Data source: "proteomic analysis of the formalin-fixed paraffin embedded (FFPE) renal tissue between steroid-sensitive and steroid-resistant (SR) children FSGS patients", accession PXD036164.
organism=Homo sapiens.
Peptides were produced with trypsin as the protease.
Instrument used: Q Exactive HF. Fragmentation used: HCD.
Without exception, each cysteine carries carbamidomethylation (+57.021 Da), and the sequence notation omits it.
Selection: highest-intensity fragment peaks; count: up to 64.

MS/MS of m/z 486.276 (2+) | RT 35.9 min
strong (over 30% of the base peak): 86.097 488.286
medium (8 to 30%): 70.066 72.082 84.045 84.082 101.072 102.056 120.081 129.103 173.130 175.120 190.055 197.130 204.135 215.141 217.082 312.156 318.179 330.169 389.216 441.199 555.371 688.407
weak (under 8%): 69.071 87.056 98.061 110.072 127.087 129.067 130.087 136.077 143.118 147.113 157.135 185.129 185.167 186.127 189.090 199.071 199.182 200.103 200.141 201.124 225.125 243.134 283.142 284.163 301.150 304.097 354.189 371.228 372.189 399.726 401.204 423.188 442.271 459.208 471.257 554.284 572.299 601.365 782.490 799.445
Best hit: [Acetyl]-M[Oxidation]NILAPVR - 0.99
Molecular formula: C42H74N12O12S
Calculated monoisotopic mass: 970.5270 Da
Matched intensity: 31%
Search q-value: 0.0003
Species: Homo sapiens
Precursor neutral mass: 970.537 Da
Order taken from the database: A5-V7
Peak assignments:
| m/z | ion |
|---|---|
| 70.066 | immonium P |
| 72.082 | immonium V |
| 86.097 | immonium L/I |
| 87.056 | immonium N |
| 175.120 | y1 |
| 190.055 | b1 |
| 304.097 | b2 |
| 442.271 | y4 |
| 555.371 | y5 |
| 782.490 | y7 |
Probably co-isolated: ELSEIAQSIVANGK (3+, m/z 486.94): y1 147.113, y2 204.135, b2 243.134, y3 318.179, b3 330.169, y4 389.216, b4 459.208, y5 488.286, b5 572.299, y6 601.365